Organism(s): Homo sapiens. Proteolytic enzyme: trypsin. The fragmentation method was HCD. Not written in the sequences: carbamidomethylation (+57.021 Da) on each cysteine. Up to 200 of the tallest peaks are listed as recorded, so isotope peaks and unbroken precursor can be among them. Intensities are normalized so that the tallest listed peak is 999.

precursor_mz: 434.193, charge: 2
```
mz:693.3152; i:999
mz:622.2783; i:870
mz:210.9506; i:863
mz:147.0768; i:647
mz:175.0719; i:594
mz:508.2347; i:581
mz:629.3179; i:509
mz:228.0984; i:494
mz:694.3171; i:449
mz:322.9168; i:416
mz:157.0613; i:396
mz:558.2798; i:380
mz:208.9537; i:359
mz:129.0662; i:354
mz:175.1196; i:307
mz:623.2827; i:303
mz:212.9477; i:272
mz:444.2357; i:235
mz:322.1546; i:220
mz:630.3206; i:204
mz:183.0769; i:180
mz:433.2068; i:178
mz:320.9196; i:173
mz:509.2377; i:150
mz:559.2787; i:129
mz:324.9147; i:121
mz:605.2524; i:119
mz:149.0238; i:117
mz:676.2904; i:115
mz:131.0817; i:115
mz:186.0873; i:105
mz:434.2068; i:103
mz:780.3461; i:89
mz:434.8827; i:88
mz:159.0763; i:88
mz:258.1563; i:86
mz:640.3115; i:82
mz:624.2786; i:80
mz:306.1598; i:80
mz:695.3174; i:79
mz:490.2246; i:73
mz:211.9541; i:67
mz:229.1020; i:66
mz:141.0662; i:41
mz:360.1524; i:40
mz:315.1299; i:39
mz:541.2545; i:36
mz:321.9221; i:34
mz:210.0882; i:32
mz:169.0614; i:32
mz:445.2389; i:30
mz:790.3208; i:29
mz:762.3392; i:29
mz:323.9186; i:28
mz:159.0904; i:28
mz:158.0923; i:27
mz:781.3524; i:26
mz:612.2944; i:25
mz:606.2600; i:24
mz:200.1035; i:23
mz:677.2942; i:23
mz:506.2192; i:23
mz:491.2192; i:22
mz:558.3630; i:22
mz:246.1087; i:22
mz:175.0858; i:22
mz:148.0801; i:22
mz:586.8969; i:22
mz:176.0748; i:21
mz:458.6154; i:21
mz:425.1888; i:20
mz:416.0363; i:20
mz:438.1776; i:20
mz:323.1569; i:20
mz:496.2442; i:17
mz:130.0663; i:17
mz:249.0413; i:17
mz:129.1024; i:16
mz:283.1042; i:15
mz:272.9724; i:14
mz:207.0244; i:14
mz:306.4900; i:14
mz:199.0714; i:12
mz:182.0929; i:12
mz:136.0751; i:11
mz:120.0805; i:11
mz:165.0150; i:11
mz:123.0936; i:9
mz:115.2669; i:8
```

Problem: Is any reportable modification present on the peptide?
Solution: Yes. On the peptide: oxidation on M6.

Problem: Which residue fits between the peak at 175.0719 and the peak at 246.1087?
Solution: The residue matching the gap of 71.0368 is alanine (A), residue mass 71.0371.

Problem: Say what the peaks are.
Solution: 131.0817 [SA-CO internal] | 141.0662 [SA-H2O internal] | 147.0768 [a_2+] | 148.0801 [a_2+ M+1] | 157.0613 [b_2-H2O+] | 158.0923 [y_1-NH3+] | 159.0763 [SA internal] | 159.0904 [imm(W)] | 175.0719 [b_2+] | 175.1196 [y_1+] | 176.0748 [b_2+ M+1] | 186.0873 [AN internal] | 228.0984 [b_3-H2O+] | 229.1020 [b_3-H2O+ M+1] | 246.1087 [b_3+] | 258.1563 [y_2-CH4SO+] | 322.1546 [y_2+] | 323.1569 [y_2+ M+1] | 360.1524 [b_4+] | 425.1888 [precursor-H2O++] | 444.2357 [y_3-CH4SO+] | 445.2389 [y_3-CH4SO+ M+1] | 490.2246 [y_3-H2O+] | 508.2347 [y_3+] | 509.2377 [y_3+ M+1] | 558.2798 [y_4-CH4SO+] | 559.2787 [y_4-CH4SO+ M+1] | 605.2524 [y_4-NH3+] | 606.2600 [y_4-NH3+ M+1] | 622.2783 [y_4+] | 623.2827 [y_4+ M+1] | 629.3179 [y_5-CH4SO+] | 630.3206 [y_5-CH4SO+ M+1] | 676.2904 [y_5-NH3+] | 677.2942 [y_5-NH3+ M+1] | 693.3152 [y_5+] | 694.3171 [y_5+ M+1] | 695.3174 [y_5+ M+2] | 762.3392 [y_6-H2O+] | 780.3461 [y_6+] | 781.3524 [y_6+ M+1]

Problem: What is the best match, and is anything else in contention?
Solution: SSANWM(ox)R
Reliability: very high

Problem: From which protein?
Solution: Histone-lysine N-methyltransferase PRDM7 (PRDM7, Q9NQW5), residues 311 to 317.

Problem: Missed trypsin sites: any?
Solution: No missed sites.